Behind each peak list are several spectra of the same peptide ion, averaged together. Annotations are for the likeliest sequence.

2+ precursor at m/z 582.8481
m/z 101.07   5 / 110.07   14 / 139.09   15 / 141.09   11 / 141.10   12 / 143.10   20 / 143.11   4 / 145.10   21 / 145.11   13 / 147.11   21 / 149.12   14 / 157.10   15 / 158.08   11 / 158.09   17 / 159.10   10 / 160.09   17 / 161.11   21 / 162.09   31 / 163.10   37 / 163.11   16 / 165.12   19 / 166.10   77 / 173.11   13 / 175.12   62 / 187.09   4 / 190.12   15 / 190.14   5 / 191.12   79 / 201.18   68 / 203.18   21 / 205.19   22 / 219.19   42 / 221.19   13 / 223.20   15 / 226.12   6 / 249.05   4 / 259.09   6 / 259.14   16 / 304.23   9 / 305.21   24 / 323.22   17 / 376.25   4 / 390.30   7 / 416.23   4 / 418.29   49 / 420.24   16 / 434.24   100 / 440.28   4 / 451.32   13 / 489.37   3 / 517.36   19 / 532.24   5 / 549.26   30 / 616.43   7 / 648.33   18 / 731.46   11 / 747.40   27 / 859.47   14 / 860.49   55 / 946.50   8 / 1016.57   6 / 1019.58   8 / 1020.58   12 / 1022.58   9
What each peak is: y1 (175.12), y4 (434.24), y5 (549.26), y6 (648.33), y7 (747.40), b1 (418.29), b2 (517.36), b3 (616.43), b4 (731.46), y1-NH3 (158.09), y2-NH3 (259.14), y4-H2O (416.23), y5-NH3 (532.24), a1 (390.30), a2 (489.37), cleaved tag (305.21)
Putative peptide: (+304.21)-LVVN(+0.98)SATR [0.99]
Modified residues: an iTRAQ 8-plex tag on the N-terminus and deamidation on N4 | Calculated monoisotopic mass: 1163.6817 Da | Organism: Escherichia coli | Residues whose order the peaks leave open: S5-T7

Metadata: Source organism: Escherichia coli. Fragmentation type: HCD.